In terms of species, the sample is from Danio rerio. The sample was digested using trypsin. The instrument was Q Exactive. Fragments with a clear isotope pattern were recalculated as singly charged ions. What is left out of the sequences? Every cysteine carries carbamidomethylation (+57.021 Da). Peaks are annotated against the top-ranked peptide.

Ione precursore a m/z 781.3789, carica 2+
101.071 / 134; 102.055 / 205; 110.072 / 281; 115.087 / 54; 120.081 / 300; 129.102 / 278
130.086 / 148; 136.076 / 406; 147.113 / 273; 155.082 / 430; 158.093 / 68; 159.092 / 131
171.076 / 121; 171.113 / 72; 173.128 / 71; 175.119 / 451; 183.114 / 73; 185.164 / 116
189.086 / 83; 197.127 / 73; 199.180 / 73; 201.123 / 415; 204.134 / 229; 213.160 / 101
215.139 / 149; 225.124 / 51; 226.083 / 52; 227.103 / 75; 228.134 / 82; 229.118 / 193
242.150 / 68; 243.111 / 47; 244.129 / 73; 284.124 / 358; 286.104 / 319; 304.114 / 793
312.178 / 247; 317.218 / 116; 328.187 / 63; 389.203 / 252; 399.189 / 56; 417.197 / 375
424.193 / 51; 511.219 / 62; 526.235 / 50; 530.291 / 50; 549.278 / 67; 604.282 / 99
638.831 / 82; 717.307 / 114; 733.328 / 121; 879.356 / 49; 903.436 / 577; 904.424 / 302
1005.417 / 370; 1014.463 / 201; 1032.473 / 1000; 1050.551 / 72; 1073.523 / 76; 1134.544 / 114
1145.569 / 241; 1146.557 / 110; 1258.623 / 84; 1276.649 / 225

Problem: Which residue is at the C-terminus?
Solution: It is arginine (R).

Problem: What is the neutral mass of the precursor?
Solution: 1560.743 Da [(m/z − 1.00728) × 2].

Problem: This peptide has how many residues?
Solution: Length: 13 residues.

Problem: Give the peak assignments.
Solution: 102.055 = Imm-E, 110.072 = Imm-H, 136.076 = Imm-Y, 158.093 = y1-NH3, 171.076 = b2-H2O, 171.113 = int. GL, 175.119 = y1, 189.086 = b2, 201.123 = int. DL-CO, 229.118 = int. DL, 286.104 = b3-H2O, 304.114 = b3, 312.178 = y2, 389.203 = a4, 399.189 = b4-H2O, 417.197 = b4, 424.193 = y3-NH3, 530.291 = b5, 604.282 = y4, 733.328 = y5, 903.436 = y7, 1014.463 = y8-H2O, 1032.473 = y8, 1145.569 = y9, 1258.623 = y10

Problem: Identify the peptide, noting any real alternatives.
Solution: STDLIEGLEYEHR
Chance of being right: 0.99

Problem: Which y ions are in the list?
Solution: y1, y2, y4, y5, y7, y8, y9 and y10.

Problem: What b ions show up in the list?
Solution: b2, b3, b4 and b5.